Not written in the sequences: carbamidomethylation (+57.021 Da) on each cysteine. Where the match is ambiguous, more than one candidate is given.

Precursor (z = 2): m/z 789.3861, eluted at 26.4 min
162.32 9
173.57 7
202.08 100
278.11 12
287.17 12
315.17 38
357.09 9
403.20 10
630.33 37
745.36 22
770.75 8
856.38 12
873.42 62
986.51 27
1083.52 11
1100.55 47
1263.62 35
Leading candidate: SNIYNIQDNINNR - high
Mods: none
Chemical formula: C65H104N22O24
Mass error: -1.1 ppm
Matched intensity: 93%
Bond coverage: 8 of 12
Neutral mass: 1576.758 Da
Stretches of unproven order: S1-N2, N9-I10, N11-R13
Ions assigned:
162.32 9 unknown
173.57 7 unknown
202.08 100 b2
278.11 12 int. YN
287.17 12 a3
315.17 38 b3
357.09 9 unknown
403.20 10 y3
630.33 37 y5
745.36 22 y6
770.75 8 unknown
856.38 12 y7-17
873.42 62 y7
986.51 27 y8
1083.52 11 y9-17
1100.55 47 y9
1263.62 35 y10

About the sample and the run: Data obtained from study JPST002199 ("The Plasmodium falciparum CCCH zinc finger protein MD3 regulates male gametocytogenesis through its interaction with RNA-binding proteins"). The digestion used trypsin. Fragmentation was done with HCD.